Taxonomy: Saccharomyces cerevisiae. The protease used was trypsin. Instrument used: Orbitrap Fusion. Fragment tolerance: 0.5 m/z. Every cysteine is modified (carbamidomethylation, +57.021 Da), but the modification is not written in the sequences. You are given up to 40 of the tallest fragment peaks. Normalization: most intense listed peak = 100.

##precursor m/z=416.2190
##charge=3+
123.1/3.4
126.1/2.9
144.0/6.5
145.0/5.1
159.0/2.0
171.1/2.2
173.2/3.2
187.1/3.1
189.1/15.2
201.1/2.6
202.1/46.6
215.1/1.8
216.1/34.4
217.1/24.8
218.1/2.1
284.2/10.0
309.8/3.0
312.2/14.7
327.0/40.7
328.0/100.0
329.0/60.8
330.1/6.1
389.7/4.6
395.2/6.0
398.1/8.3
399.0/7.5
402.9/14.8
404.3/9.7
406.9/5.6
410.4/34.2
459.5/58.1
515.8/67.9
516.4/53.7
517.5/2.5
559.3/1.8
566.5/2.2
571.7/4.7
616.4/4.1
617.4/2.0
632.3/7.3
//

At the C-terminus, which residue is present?
Lysine, written K.

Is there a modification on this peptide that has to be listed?
No.

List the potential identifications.
1) DTLLWNKNDK - almost certain

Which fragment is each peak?
y5 2+ 309.8, y6 2+ +W 402.9, y7 2+ +L 459.5, y8 2+ +L 515.8, y9 2+ +T 566.5, b3-H2O 312.2, a2 189.1, precursor-H2O 3+ 410.4, imm W 159.0

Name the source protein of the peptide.
SWI/SNF chromatin-remodeling complex subunit SNF5 (SNF5, P18480), residues 475 to 484.

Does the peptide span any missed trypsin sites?
After K7; 1 in total.